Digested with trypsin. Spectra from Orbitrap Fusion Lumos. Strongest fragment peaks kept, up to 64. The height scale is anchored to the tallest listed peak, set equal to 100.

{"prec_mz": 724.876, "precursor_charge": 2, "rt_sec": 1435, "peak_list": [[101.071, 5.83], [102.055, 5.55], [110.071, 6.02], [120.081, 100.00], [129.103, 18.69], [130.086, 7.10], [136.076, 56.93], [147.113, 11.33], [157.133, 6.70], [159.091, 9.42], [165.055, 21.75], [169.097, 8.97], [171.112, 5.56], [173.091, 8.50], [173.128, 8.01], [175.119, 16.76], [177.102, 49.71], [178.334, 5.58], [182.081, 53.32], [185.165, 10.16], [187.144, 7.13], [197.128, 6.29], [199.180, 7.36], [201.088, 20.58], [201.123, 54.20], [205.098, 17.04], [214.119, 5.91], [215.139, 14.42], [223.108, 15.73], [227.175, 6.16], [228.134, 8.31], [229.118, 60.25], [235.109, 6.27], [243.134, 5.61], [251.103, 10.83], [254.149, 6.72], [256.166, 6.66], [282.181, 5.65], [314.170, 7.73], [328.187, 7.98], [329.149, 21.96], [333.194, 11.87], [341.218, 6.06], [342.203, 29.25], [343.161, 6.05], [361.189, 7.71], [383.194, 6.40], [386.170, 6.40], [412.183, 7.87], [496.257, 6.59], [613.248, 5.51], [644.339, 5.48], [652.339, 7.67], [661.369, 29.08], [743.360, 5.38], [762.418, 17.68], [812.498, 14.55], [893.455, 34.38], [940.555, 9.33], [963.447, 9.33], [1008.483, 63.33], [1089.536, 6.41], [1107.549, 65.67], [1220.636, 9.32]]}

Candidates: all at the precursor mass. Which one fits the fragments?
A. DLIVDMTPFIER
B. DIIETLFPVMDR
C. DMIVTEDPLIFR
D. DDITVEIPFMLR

DLIVDMTPFIER (A). How many b and y ions does each candidate match? 9 for A, 5 for B, 1 for C and 1 for D.

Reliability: 99%
Marked peaks:
102.055  imm(E)
120.081  imm(F)
175.119  y1
199.180  internal LI-CO
201.123  a2
215.139  internal IE-CO
227.175  internal LI
229.118  b2
243.134  internal IE
328.187  internal IVD
342.203  b3
644.339  y5-NH3
661.369  y5
762.418  y6
893.455  y7
1008.483  y8
1089.536  y9-H2O
1107.549  y9
1220.636  y10